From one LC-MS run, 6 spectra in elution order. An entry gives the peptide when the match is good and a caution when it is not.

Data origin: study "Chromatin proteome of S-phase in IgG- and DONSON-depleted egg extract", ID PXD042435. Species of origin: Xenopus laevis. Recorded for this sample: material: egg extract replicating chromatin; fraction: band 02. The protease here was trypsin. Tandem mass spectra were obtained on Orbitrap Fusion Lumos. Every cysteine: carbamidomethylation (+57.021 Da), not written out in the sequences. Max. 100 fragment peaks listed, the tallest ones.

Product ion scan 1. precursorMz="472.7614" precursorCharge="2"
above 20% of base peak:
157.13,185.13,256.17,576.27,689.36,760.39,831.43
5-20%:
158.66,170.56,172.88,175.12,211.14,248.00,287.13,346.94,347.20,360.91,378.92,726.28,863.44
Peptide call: LAAINDATR
P(correct): 95%
PTMs: none | Chemical formula: C39H69N13O14 | Monoisotopic mass: 943.5087 Da | Share of listed intensity explained: 83% | Bond coverage: 6 of 8 | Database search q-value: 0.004
Assigned peaks: 157.13: a2, 760.39: y7, 576.27: y5, 185.13: b2, 831.43: y8, 689.36: y6, 256.17: b3, 347.20: y3, 175.12: y1

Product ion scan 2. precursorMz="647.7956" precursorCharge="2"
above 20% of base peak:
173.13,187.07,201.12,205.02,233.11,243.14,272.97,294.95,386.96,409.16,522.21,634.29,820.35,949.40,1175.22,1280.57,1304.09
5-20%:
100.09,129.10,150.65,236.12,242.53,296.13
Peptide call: none found

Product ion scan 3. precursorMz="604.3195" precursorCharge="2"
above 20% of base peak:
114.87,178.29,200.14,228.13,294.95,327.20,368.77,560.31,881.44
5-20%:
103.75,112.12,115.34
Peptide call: NLVYSAPTSAGK
P(correct): 80%
Assigned peaks: 200.14: a2, 228.13: b2, 881.44: y9, 560.31: y6, 327.20: b3

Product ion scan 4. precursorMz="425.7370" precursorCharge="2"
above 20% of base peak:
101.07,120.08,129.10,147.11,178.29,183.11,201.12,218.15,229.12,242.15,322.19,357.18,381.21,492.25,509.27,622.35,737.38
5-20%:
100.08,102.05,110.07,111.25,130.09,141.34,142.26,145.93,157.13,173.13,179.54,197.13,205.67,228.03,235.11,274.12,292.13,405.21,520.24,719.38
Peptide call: LDLQYAK
P(correct): 95%
PTMs: none | Chemical formula: C39H63N9O12 | Monoisotopic mass: 849.4596 Da | Share of listed intensity explained: 74% | Bond coverage: 6 of 6 | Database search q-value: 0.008
Assigned peaks: 737.38: y6, 201.12: a2, 381.21: y3, 229.12: b2, 622.35: y5, 147.11: y1, 357.18: int. DLQ, 242.15: int. LQ, 129.10: y1-18, 218.15: y2, 492.25: y4-17, 509.27: y4, 101.07: imm Q, 405.21: int. LQY, 719.38: y6-18, 520.24: int. DLQY, 130.09: y1-17, 292.13: int. QY, 235.11: int. YA

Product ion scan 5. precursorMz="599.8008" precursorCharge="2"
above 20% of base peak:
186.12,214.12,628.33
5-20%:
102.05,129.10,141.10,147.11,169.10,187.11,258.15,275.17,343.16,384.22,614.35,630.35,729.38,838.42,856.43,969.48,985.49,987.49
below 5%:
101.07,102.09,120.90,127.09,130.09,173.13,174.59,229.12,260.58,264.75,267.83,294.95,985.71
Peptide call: no peptide assigned

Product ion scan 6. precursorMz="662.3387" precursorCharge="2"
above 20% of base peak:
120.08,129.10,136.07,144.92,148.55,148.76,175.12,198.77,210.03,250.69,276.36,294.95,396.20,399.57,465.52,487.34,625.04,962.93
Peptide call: none found